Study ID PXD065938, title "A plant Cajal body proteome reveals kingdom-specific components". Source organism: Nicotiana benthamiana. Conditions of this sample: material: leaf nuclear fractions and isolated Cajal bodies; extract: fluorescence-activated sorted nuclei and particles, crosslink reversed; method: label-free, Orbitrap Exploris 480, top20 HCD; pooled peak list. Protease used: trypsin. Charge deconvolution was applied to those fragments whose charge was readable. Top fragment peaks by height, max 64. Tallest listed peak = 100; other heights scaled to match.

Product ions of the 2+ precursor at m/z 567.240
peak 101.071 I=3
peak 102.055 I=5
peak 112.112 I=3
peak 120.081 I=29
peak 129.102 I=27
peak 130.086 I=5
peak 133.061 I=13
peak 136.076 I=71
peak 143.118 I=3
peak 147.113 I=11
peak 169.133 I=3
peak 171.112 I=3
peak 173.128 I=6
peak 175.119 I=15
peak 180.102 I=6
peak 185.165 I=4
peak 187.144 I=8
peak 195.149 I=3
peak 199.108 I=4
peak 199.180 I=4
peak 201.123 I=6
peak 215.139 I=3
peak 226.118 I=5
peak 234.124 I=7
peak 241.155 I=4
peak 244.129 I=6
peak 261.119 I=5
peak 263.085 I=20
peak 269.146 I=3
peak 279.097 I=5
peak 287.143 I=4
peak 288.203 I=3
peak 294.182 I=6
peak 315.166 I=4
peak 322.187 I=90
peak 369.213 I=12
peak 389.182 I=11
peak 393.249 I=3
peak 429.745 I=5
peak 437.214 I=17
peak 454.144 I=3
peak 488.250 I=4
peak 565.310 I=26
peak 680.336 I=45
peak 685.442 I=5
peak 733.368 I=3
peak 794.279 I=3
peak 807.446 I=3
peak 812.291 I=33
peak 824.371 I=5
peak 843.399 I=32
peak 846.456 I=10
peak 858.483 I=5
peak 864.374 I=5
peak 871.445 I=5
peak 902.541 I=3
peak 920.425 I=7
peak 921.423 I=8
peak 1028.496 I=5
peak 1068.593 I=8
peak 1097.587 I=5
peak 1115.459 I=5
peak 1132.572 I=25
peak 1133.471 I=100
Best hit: C[Pyro-carbamidomethyl]FYDKDFR
Confidence: 0.75
Lower-ranked matches: anything else (confidence 0.25)
Measured neutral mass: 1132.465 Da
Peak identities:
ion	m/z
F immonium	120.081
Y immonium	136.076
y1	175.119
internal-DK	244.129
a2	263.085
internal-YD	279.097
y2	322.187
y3	437.214
b3	454.144
y4	565.310
y5	680.336
b6-H2O	794.279
b6	812.291
y6	843.399
parent	1133.471